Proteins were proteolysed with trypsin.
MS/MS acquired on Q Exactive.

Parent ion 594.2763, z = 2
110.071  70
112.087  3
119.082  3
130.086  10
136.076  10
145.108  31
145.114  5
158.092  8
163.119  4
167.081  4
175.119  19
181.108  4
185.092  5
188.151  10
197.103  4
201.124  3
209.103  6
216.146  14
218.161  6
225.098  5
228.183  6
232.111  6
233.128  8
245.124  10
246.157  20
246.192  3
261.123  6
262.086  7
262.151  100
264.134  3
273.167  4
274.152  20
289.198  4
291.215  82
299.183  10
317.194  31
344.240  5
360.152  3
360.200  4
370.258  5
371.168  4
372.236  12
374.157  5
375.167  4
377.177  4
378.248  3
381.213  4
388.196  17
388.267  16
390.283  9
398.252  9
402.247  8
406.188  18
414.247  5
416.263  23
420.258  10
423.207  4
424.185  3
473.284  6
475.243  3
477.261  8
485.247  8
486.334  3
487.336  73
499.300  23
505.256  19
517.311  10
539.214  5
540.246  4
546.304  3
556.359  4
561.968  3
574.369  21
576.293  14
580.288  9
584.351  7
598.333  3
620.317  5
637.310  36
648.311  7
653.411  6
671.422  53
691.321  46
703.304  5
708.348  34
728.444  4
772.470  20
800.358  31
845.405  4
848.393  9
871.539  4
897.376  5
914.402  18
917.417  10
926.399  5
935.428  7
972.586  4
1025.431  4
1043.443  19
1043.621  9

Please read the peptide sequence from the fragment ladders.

For precursor m/z 594.2763 and charge 2+: neutral mass 1186.538 Da.

y series, C-terminal end first, starting from the mass of water plus a proton (19.018):
y1 175.119: +156.101 = R
y2 262.151: +87.032 = S
y3 377.177: +115.026 = D
y4 540.246: +163.069 = Y
y5 703.304: +163.058 = Y
y6 800.358: +97.054 = P
y7 914.402: +114.044 = N
Mass difference, last y ion to MH+: 273.14 = E with the terminal +144.10

Reading the b ions from the N-terminus, with a proton (1.007) as the start:
b1 274.152: +273.145 = E with the terminal +144.10
b2 388.196: +114.044 = N
b3 485.247: +97.051 = P
b4 648.311: +163.064 = Y
b6 926.399: +278.088 = a gap (could be D + Y, or M + M(+15.99), in either order)
From: last b ion; to: whole peptide (MH+ - H2O); difference: 243.14 = a gap (could be R + S, in either order)

The sequence assigned to this spectrum is (itraq4)-ENPYYDSR, and its computed mass is 1186.538 Da.

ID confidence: 99%
Annotation:
imm. R-NH3: 112.087
imm. Y: 136.076
cleaved tag: 145.108
y1-NH3: 158.092
y1: 175.119
y2-NH3: 245.124
a1: 246.157
y2: 262.151
b1: 274.152
y3-NH3: 360.152
a2: 360.200
b2-NH3: 371.168
int NPY: 375.167
y3: 377.177
b2: 388.196
int PYY: 424.185
b3: 485.247
int PYYD: 539.214
y4: 540.246
a4: 620.317
b4: 648.311
y5: 703.304
y6: 800.358
y7-NH3: 897.376
y7: 914.402
b6: 926.399